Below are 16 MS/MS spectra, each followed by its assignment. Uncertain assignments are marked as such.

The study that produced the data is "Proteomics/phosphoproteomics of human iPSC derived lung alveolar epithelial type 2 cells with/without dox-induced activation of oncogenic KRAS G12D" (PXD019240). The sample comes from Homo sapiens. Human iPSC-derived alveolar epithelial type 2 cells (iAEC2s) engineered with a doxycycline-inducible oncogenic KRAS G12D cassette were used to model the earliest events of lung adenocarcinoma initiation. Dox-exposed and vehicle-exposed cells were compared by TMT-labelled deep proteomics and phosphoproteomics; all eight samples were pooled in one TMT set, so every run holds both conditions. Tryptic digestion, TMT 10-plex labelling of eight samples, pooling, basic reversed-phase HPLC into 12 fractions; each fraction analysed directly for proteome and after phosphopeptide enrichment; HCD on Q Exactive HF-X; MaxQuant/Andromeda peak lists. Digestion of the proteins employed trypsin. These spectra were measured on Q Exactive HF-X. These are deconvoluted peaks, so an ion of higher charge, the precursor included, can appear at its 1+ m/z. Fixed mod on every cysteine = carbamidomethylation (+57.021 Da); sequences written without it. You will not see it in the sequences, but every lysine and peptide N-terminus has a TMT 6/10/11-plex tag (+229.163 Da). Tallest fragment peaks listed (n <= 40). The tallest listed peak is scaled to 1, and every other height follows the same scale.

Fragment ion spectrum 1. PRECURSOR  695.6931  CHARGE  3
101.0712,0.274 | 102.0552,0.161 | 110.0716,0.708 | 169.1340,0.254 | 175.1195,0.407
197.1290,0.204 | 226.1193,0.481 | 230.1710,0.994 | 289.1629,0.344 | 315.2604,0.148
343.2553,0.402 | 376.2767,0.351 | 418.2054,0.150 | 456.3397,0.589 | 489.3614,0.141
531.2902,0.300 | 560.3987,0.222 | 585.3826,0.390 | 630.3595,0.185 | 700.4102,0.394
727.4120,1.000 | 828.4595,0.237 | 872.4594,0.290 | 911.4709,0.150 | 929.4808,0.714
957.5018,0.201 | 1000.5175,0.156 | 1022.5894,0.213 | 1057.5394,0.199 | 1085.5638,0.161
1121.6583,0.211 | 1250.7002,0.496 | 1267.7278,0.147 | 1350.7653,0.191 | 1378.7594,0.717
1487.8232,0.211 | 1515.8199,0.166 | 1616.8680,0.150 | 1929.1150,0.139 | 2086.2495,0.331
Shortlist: {"IIEDGDGAGAETPVIENR": "99%"}
Mods: only the fixed ones | Intensity explained: 61%
Matched peaks: {"175.1195": "y1 +R", "289.1629": "y2 +N", "418.2054": "y3 +E", "531.2902": "y4 +I", "630.3595": "y5 +V", "727.4120": "y6 +P", "828.4595": "y7 +T", "957.5018": "y8 +E", "1085.5638": "y10 +GA", "343.2553": "b1 +I", "456.3397": "b2 +I", "585.3826": "b3 +E", "700.4102": "b4 +D", "872.4594": "b6 +GD", "929.4808": "b7 +G", "1000.5175": "b8 +A", "1057.5394": "b9 +G", "911.4709": "b7-18", "315.2604": "a1", "169.1340": "int PV-28", "197.1290": "int PV", "102.0552": "imm. E", "230.1710": "whole tag"}

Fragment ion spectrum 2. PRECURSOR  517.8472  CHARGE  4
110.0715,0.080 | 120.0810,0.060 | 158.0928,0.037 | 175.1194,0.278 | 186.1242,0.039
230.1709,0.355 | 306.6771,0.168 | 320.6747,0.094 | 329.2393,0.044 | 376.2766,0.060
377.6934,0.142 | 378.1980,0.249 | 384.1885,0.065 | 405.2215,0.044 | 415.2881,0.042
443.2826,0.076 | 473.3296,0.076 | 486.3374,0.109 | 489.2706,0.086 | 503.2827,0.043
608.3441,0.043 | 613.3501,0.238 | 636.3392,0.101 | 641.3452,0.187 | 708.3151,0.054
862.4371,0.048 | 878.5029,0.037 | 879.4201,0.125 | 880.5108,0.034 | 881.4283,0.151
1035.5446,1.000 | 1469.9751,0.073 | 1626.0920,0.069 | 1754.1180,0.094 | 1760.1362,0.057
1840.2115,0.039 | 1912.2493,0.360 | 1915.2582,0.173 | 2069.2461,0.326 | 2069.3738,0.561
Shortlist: {"GGVPLVKEKPK": "90%"}
Mods: only the fixed ones | Intensity explained: 11%
Matched peaks: {"376.2766": "y1 +K", "473.3296": "y2 +P", "1626.0920": "y8", "443.2826": "b3 +GGV", "415.2881": "a3", "230.1709": "whole tag"}

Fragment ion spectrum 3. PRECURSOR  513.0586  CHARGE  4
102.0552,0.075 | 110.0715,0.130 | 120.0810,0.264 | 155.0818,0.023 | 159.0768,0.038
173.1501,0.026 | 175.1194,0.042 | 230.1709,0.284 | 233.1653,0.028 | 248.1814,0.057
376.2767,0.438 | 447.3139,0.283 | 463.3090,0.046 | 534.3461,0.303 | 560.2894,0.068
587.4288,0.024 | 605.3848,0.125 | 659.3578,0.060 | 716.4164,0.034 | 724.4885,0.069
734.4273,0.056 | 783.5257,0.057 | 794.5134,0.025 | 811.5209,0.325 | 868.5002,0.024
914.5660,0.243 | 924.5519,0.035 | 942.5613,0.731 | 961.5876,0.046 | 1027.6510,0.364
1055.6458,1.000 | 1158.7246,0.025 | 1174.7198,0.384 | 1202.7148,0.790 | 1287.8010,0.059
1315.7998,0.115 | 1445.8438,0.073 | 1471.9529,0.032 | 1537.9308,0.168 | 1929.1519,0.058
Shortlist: {"KHSMLFIEASAK": "99%"}
Mods: only the fixed ones | Intensity explained: 89%
Matched peaks: {"376.2767": "y1 +K", "447.3139": "y2 +A", "534.3461": "y3 +S", "605.3848": "y4 +A", "734.4273": "y5 +E", "587.4288": "b1 +K", "724.4885": "b2 +H", "811.5209": "b3 +S", "942.5613": "b4 +M", "1055.6458": "b5 +L", "1202.7148": "b6 +F", "1315.7998": "b7 +I", "716.4164": "y5-18", "924.5519": "b4-18", "783.5257": "a3", "914.5660": "a4", "1027.6510": "a5", "1174.7198": "a6", "1287.8010": "a7", "159.0768": "int AS", "102.0552": "imm. E", "110.0715": "imm. H", "120.0810": "imm. F", "230.1709": "whole tag"}

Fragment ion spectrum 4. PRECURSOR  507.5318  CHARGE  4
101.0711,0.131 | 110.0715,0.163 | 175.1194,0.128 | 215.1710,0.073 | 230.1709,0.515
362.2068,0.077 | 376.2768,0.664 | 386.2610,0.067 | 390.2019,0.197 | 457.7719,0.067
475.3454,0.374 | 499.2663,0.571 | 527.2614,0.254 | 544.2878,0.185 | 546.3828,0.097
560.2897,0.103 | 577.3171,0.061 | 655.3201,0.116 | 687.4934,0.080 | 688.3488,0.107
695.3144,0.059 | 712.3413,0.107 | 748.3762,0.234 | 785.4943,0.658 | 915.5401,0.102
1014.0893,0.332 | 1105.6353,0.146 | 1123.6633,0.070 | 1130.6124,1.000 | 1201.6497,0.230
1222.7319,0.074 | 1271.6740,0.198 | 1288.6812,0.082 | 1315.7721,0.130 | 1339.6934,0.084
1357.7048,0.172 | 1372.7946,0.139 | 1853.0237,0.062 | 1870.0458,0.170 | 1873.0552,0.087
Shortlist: {"CHQGPIKPYQQGR": "99%"}
Mods: only the fixed ones | Intensity explained: 36%
Matched peaks: {"175.1194": "y1 +R", "748.3762": "y6", "1105.6353": "y7 +K", "1315.7721": "y9 +PI", "1372.7946": "y10 +G", "390.2019": "b1 +C", "527.2614": "b2 +H", "655.3201": "b3 +Q", "712.3413": "b4 +G", "695.3144": "b4-17", "362.2068": "a1", "499.2663": "a2", "101.0711": "imm. Q", "110.0715": "imm. H", "230.1709": "whole tag"}

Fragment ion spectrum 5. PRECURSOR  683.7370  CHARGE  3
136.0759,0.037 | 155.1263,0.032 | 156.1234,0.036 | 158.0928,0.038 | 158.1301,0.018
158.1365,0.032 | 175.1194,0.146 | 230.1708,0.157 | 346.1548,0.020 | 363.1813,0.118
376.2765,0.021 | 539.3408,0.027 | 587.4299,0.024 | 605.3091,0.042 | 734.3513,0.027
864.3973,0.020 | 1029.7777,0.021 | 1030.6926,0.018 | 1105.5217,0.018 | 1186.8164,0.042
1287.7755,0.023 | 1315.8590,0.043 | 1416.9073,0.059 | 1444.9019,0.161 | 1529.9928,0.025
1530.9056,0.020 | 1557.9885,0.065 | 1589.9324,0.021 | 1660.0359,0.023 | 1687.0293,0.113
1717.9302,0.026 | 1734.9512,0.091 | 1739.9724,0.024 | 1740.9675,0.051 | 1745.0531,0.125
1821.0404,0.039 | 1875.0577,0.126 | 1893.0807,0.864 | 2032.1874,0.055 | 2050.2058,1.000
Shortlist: {"KKLEEELEGMR": "99%"}
Mods: only the fixed ones | Intensity explained: 29%
Matched peaks: {"175.1194": "y1 +R", "363.1813": "y3 +GM", "605.3091": "y5 +LE", "734.3513": "y6 +E", "1105.5217": "y9 +LEE", "587.4299": "b1 +K", "1186.8164": "b4 +KLE", "1315.8590": "b5 +E", "1444.9019": "b6 +E", "1557.9885": "b7 +L", "1687.0293": "b8 +E", "158.0928": "y1-17", "346.1548": "y3-17", "1029.7777": "a3", "1416.9073": "a6", "1529.9928": "a7", "230.1708": "whole tag"}

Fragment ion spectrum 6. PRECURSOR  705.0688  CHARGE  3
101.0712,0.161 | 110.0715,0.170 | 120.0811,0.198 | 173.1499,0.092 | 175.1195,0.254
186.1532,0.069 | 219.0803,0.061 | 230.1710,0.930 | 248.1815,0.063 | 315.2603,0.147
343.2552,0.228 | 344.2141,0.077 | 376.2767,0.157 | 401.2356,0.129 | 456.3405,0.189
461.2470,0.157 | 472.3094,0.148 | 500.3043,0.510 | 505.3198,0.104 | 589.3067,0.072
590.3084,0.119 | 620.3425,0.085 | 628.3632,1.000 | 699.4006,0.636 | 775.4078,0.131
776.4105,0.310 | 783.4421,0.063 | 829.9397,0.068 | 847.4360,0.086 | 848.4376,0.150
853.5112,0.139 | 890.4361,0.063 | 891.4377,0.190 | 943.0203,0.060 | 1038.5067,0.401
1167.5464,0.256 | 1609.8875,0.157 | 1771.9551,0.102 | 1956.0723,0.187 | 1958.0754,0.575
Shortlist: {"LIYSGKQMNDEK": "90%"}
Mods: only the fixed ones | Intensity explained: 30%
Matched peaks: {"376.2767": "y1 +K", "505.3198": "y2 +E", "620.3425": "y3 +D", "343.2552": "b1 +L", "456.3405": "b2 +I", "315.2603": "a1", "699.4006": "prec-17^3", "101.0712": "imm. Q", "230.1710": "whole tag"}

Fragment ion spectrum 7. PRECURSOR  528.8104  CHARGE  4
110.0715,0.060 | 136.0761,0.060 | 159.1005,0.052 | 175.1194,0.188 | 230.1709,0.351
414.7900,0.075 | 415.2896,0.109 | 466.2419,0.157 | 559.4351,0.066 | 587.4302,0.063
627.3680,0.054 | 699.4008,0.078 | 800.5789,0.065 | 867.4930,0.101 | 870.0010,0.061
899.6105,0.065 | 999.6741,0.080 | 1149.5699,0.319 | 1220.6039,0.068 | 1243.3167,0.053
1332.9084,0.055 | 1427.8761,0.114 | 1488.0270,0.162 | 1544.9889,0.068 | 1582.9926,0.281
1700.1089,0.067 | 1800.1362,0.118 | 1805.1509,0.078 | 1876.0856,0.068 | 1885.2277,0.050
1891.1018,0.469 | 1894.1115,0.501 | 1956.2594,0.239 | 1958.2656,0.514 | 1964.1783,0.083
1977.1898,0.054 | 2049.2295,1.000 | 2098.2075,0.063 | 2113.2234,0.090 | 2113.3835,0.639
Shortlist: {"KLQAQM[+15.9949]KDYQR": "90%"}
Mods: oxidation on M6 | Intensity explained: 20%
Matched peaks: {"175.1194": "y1 +R", "466.2419": "y3 +YQ", "587.4302": "b1 +K", "414.7900": "b3^2 +LQ", "899.6105": "b4 +A", "1582.9926": "b8-64", "559.4351": "a1", "800.5789": "a3", "136.0761": "imm. Y", "230.1709": "whole tag"}

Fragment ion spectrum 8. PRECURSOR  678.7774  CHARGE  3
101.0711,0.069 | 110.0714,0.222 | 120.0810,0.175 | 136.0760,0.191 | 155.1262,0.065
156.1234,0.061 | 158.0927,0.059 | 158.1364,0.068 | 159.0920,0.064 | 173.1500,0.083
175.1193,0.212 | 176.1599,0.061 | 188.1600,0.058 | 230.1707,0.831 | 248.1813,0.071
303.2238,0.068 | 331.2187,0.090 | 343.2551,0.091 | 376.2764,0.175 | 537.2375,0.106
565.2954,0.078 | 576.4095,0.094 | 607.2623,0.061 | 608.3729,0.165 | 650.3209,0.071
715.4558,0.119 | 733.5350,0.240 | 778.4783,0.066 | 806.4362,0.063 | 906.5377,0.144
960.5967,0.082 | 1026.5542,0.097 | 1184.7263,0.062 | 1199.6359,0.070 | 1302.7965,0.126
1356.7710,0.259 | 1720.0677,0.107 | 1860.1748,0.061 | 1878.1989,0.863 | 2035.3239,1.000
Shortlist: {"LMKEILDKK": "90%"}
Mods: only the fixed ones | Intensity explained: 21%
Matched peaks: {"376.2764": "y1 +K", "733.5350": "y2 +K", "343.2551": "b1 +L", "960.5967": "b4 +MKE", "230.1707": "whole tag"}

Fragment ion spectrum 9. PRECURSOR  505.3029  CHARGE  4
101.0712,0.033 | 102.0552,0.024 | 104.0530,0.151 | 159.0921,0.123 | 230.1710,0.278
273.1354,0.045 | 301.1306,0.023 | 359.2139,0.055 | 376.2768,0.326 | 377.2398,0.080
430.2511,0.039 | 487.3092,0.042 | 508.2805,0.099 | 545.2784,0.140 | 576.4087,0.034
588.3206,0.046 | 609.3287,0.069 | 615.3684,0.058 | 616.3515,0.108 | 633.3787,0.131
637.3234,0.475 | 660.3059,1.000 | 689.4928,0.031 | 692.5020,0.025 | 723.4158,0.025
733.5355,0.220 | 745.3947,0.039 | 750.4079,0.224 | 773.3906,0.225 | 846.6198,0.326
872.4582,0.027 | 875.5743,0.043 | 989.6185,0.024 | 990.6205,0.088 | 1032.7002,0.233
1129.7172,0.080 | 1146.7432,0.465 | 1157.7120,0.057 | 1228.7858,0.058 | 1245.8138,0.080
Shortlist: {"EADDIVNWLKK": "99%"}
Mods: only the fixed ones | Intensity explained: 67%
Matched peaks: {"376.2768": "y1 +K", "733.5355": "y2 +K", "846.6198": "y3 +L", "1032.7002": "y4 +W", "1146.7432": "y5 +N", "1245.8138": "y6 +V", "359.2139": "b1 +E", "430.2511": "b2 +A", "545.2784": "b3 +D", "660.3059": "b4 +D", "773.3906": "b5 +I", "872.4582": "b6 +V", "1129.7172": "y5-17", "1228.7858": "y6-17", "745.3947": "a5", "273.1354": "int NW-28", "301.1306": "int NW", "102.0552": "imm. E", "159.0921": "imm. W", "230.1710": "whole tag"}

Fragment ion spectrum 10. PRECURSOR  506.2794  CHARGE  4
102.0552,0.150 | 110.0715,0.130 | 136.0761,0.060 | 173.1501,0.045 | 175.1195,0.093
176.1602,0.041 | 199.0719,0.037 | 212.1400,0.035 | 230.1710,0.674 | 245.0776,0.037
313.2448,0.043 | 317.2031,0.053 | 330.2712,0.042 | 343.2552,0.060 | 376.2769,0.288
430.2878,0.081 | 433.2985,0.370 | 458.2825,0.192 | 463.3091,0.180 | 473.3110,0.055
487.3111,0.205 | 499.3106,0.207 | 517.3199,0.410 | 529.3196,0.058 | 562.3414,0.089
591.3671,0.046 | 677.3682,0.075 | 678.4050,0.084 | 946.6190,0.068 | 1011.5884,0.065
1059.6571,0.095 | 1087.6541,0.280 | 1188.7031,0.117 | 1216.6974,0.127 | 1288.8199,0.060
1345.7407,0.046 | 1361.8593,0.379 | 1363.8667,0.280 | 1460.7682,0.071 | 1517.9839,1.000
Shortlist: {"IDASKNEEDEGK": "99%"}
Mods: only the fixed ones | Intensity explained: 46%
Matched peaks: {"376.2769": "y1 +K", "433.2985": "y2 +G", "562.3414": "y3 +E", "677.3682": "y4 +D", "343.2552": "b1 +I", "458.2825": "b2 +D", "529.3196": "b3 +A", "487.3111": "b5^2 +SK", "1087.6541": "b6 +N", "1216.6974": "b7 +E", "1345.7407": "b8 +E", "1460.7682": "b9 +D", "430.2878": "a2", "1059.6571": "a6", "1188.7031": "a7", "102.0552": "imm. E", "230.1710": "whole tag"}

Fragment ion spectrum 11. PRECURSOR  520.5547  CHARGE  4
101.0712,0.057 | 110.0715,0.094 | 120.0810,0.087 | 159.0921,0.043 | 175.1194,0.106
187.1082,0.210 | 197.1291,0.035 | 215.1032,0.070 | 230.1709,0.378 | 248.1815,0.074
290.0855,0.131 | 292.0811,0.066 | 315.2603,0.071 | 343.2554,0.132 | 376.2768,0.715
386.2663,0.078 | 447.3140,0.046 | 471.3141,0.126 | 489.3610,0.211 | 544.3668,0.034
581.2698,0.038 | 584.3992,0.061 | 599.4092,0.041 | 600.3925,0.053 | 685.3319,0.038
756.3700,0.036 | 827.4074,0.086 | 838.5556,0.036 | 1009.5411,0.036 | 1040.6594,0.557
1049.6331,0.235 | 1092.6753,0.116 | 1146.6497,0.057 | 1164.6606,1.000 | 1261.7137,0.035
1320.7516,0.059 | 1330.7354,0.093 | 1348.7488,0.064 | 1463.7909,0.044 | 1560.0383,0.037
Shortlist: {"IQIPRPDDPSNQIK": "99%"}
Mods: only the fixed ones | Intensity explained: 62%
Matched peaks: {"376.2768": "y1 +K", "489.3610": "y2 +I", "343.2554": "b1 +I", "471.3141": "b2 +Q", "584.3992": "b3 +I", "1049.6331": "b7", "1164.6606": "b8 +D", "1261.7137": "b9 +P", "1348.7488": "b10 +S", "599.4092": "y3-18", "600.3925": "y3-17", "1146.6497": "b8-18", "1330.7354": "b10-18", "315.2603": "a1", "1320.7516": "a10", "581.2698": "int PRPDD", "101.0712": "imm. Q", "230.1709": "whole tag"}

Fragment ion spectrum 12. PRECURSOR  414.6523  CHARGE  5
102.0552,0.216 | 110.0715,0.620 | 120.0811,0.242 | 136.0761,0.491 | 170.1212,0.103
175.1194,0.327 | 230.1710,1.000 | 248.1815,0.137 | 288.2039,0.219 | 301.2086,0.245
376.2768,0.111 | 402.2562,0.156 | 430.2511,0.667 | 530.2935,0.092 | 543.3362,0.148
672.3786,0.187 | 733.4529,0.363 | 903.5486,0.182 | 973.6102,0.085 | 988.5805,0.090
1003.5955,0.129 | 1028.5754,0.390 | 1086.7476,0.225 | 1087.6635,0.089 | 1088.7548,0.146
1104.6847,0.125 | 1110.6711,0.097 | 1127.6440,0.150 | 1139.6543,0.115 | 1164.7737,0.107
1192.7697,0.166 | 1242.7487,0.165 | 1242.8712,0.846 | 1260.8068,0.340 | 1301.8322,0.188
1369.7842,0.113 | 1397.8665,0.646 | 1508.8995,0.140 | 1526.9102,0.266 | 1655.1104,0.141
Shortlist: {"AEIEHKKEELR": "99%"}
Mods: only the fixed ones | Intensity explained: 53%
Matched peaks: {"175.1194": "y1 +R", "288.2039": "y2 +L", "903.5486": "y5 +KEE", "1260.8068": "y6 +K", "1397.8665": "y7 +H", "1526.9102": "y8 +E", "301.2086": "b1 +A", "430.2511": "b2 +E", "543.3362": "b3 +I", "672.3786": "b4 +E", "1508.8995": "y8-18", "402.2562": "a2", "973.6102": "int KKEE", "102.0552": "imm. E", "110.0715": "imm. H", "230.1710": "whole tag"}

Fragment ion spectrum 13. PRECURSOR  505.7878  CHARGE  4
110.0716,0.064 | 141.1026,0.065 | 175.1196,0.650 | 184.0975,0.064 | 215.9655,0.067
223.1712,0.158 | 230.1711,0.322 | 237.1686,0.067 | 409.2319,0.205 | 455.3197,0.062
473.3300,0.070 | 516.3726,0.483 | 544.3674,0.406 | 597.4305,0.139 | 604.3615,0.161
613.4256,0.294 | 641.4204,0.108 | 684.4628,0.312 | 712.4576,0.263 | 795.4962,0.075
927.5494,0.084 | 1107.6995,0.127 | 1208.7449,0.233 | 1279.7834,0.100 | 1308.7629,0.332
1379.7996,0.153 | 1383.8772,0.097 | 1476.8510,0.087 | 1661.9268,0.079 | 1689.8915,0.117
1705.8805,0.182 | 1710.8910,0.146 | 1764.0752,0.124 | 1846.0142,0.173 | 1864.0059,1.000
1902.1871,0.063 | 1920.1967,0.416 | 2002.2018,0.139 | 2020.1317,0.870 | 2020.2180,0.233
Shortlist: {"EAKQEKEEADR": "60%", "anything else": "40%"}
Matched peaks: {"175.1196": "y1 +R", "1661.9268": "y10", "1846.0142": "b10", "1383.8772": "b6-18", "2020.1317": "prec", "230.1711": "whole tag"}

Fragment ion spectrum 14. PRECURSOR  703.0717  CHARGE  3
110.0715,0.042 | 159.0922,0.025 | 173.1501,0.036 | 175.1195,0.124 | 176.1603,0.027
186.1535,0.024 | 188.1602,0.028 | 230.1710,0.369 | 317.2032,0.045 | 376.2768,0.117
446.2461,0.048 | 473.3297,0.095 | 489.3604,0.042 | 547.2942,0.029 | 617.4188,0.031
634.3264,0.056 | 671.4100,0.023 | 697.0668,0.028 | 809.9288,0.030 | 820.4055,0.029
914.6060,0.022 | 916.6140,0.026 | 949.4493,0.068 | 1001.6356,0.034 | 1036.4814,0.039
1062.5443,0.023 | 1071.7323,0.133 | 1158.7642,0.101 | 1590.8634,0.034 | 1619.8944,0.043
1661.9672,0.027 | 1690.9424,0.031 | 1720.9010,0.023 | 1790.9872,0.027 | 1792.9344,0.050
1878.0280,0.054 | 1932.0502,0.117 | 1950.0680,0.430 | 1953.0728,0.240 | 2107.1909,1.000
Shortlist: {"SETSWESPKQIK": "99%"}
Mods: only the fixed ones | Intensity explained: 32%
Matched peaks: {"376.2768": "y1 +K", "489.3604": "y2 +I", "617.4188": "y3 +Q", "1071.7323": "y5 +PK", "1158.7642": "y6 +S", "1661.9672": "y10", "317.2032": "b1 +S", "446.2461": "b2 +E", "547.2942": "b3 +T", "634.3264": "b4 +S", "820.4055": "b5 +W", "949.4493": "b6 +E", "1036.4814": "b7 +S", "809.9288": "b10^2 +PKQ", "697.0668": "prec-18^3", "159.0922": "imm. W", "230.1710": "whole tag"}

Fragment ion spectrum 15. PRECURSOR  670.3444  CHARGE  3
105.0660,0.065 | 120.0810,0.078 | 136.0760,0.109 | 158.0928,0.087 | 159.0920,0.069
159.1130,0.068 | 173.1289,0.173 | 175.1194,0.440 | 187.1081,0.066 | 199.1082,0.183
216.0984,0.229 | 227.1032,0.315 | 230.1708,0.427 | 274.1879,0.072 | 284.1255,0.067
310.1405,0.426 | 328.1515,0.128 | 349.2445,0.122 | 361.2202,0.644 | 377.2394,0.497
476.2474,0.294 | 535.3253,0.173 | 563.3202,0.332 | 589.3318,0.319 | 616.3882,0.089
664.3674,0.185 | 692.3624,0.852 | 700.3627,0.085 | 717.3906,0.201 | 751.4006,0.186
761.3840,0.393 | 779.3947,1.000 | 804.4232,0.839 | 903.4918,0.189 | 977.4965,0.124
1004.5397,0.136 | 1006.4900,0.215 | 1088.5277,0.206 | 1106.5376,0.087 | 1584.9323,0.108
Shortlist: {"FWESPETVSQLDSVR": "99%"}
Mods: only the fixed ones | Intensity explained: 91%
Matched peaks: {"175.1194": "y1 +R", "274.1879": "y2 +V", "361.2202": "y3 +S", "476.2474": "y4 +D", "589.3318": "y5 +L", "717.3906": "y6 +Q", "804.4232": "y7 +S", "903.4918": "y8 +V", "1004.5397": "y9 +T", "377.2394": "b1 +F", "563.3202": "b2 +W", "692.3624": "b3 +E", "779.3947": "b4 +S", "1106.5376": "b7 +PET", "158.0928": "y1-17", "700.3627": "y6-17", "761.3840": "b4-18", "1088.5277": "b7-18", "349.2445": "a1", "535.3253": "a2", "664.3674": "a3", "751.4006": "a4", "159.1130": "int VS-28", "187.1081": "int VS", "199.1082": "int PE-28", "216.0984": "int SQ", "227.1032": "int PE", "310.1405": "int PET-18", "328.1515": "int PET", "120.0810": "imm. F", "159.0920": "imm. W", "230.1708": "whole tag"}

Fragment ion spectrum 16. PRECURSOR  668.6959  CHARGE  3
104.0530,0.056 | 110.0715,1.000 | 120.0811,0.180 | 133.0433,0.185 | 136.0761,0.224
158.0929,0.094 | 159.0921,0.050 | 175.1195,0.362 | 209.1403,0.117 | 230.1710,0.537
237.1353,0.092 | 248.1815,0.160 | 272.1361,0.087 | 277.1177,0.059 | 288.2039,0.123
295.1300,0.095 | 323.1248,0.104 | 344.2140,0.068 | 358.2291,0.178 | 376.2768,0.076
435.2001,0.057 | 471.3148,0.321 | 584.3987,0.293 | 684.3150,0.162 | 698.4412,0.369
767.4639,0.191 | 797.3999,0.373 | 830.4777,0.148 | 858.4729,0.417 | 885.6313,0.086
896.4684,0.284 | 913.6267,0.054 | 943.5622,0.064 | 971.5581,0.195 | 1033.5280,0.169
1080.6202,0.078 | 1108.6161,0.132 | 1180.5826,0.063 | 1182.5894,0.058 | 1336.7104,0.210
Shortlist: {"QLLNCLHVITMYNR": "99%"}
Mods: only the fixed ones | Intensity explained: 79%
Matched peaks: {"175.1195": "y1 +R", "684.3150": "y5", "797.3999": "y6 +I", "896.4684": "y7 +V", "1033.5280": "y8 +H", "358.2291": "b1 +Q", "471.3148": "b2 +L", "584.3987": "b3 +L", "698.4412": "b4 +N", "858.4729": "b5 +C", "971.5581": "b6 +L", "1108.6161": "b7 +H", "158.0929": "y1-17", "272.1361": "y2-17", "435.2001": "y3-17", "830.4777": "a5", "943.5622": "a6", "1080.6202": "a7", "209.1403": "int HV-28", "237.1353": "int HV", "104.0530": "imm. M", "110.0715": "imm. H", "133.0433": "imm. C(cam)", "136.0761": "imm. Y", "230.1710": "whole tag"}